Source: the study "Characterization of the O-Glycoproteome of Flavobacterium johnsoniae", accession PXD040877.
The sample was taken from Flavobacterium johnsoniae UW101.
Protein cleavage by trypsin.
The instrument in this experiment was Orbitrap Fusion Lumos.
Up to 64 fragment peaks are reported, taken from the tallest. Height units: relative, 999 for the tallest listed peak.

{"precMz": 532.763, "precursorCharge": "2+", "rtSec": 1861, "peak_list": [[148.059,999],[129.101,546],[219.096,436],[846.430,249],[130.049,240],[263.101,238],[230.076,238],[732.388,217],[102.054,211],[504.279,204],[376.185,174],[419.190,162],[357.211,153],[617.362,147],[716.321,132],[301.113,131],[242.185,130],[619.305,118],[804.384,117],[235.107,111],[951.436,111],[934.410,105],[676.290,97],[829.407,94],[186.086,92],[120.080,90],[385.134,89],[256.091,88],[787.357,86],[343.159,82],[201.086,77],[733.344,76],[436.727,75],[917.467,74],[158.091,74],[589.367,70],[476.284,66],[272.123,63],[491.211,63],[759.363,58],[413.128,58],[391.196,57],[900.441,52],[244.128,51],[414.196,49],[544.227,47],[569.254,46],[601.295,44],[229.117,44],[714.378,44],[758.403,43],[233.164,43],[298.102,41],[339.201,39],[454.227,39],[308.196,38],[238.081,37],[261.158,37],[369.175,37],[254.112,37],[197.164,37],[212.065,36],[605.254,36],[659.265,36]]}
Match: IKDFLDNAE
ID confidence: 99%
Modified residues: none | Calculated mass: 1063.5186 Da | Matched intensity: 70% | Protein: Cell division protein FtsA (ftsA, A5FIX0) | Protein positions: 462-470 | Order taken from the database: none
Assignments:
148.059  y1
219.096  y2
951.436  y8
242.185  b2
357.211  b3
504.279  b4
617.362  b5
732.388  b6
846.430  b7
917.467  b8
130.049  y1-H2O
201.086  y2-H2O
544.227  y5-NH3
934.410  y8-NH3
339.201  b3-H2O
244.128  b4-NH3++
714.378  b6-H2O
829.407  b7-NH3
900.441  b8-NH3
476.284  a4
589.367  a5
158.091  int. NA-CO
186.086  int. NA
229.117  int. LD
230.076  int. DN
233.164  int. FL-CO
235.107  int. DF-CO
261.158  int. FL
263.101  int. DF
301.113  int. DNA
343.159  int. LDN
376.185  int. DFL
391.196  int. KDF
414.196  int. LDNA
491.211  int. DFLD
102.054  imm(E)
120.080  imm(F)